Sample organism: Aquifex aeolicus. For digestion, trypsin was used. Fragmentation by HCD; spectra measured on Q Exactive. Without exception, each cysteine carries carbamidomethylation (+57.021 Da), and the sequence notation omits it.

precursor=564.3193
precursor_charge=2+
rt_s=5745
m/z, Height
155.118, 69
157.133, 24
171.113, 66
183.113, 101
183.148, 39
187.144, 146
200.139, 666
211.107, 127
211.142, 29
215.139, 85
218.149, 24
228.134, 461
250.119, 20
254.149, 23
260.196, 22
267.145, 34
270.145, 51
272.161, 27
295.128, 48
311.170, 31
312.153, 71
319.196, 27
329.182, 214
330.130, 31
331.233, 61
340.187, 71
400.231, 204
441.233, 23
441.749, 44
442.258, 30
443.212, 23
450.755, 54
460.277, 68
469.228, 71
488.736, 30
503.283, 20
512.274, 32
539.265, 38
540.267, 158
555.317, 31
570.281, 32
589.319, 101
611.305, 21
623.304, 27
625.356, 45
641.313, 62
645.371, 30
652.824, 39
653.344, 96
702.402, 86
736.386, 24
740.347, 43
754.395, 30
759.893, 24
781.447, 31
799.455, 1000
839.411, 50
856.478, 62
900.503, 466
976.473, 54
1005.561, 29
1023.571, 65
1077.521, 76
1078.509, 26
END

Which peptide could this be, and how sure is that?
1. NLTPLEEALK (confidence 0.99)

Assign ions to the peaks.
* 187.144 = int. LT-CO
* 200.139 = a2
* 211.107 = b2-NH3
* 215.139 = int. LT
* 228.134 = b2
* 260.196 = y2
* 311.170 = b3-H2O
* 312.153 = b3-NH3
* 329.182 = b3
* 330.130 = int. EEA
* 331.233 = y3
* 340.187 = int. PLE
* 400.231 = y7(2+)
* 441.233 = int. TPLE
* 441.749 = y8-H2O(2+)
* 443.212 = int. LEEA
* 450.755 = y8(2+)
* 460.277 = y4
* 469.228 = int. PLEE
* 540.267 = int. PLEEA
* 555.317 = p-H2O(2+)
* 589.319 = y5
* 702.402 = y6
* 781.447 = y7-H2O
* 799.455 = y7
* 900.503 = y8
Apparently also in the isolation window: GITINITHVEYETAK [z=3] - b2 171.113, y2 218.149, b3 272.161, y3 319.196, y5 611.305, y6 740.347, y7 839.411, y8 976.473, y9 1077.521